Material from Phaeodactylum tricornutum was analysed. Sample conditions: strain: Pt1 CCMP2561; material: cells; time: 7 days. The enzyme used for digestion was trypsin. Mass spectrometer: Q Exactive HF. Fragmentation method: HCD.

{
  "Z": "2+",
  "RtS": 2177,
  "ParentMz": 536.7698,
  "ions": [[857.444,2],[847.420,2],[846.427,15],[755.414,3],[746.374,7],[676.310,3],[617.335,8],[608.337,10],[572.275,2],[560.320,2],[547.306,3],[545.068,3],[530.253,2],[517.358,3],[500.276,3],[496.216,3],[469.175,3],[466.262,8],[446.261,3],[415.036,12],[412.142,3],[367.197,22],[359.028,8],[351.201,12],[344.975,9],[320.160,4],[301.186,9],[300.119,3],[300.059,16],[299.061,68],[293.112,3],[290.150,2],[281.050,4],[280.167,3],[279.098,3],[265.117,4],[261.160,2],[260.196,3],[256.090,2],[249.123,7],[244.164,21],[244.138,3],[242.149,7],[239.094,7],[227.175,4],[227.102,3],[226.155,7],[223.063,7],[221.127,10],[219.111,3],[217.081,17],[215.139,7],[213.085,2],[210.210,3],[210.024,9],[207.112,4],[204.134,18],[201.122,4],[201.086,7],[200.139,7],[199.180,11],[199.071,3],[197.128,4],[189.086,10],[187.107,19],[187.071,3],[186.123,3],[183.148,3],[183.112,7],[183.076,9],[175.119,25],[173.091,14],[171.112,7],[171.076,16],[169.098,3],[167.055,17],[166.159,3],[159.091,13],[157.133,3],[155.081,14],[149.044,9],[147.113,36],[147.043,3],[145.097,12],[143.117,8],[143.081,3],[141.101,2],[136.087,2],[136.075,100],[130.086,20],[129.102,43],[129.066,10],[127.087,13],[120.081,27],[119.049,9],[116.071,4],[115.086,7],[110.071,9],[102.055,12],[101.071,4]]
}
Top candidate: TDTFAAVYGK
Assignment confidence: 99%
Other candidates: none in contention
Calculated mass: 1071.5237 Da | Explained intensity: 37% | Neutral mass: 1071.525 Da
Fragment matches: 120.081 -> Imm-F, 129.102 -> y1-H2O, 130.086 -> y1-NH3, 136.075 -> Imm-Y, 147.113 -> y1, 186.123 -> y2-H2O, 187.107 -> y2-NH3, 189.086 -> a2, 199.071 -> b2-H2O, 204.134 -> y2, 217.081 -> b2, 242.149 -> int. AAV, 290.150 -> int. FAA, 300.119 -> b3-H2O, 320.160 -> int. TFA, 367.197 -> y3, 466.262 -> y4, 608.337 -> y6, 755.414 -> y7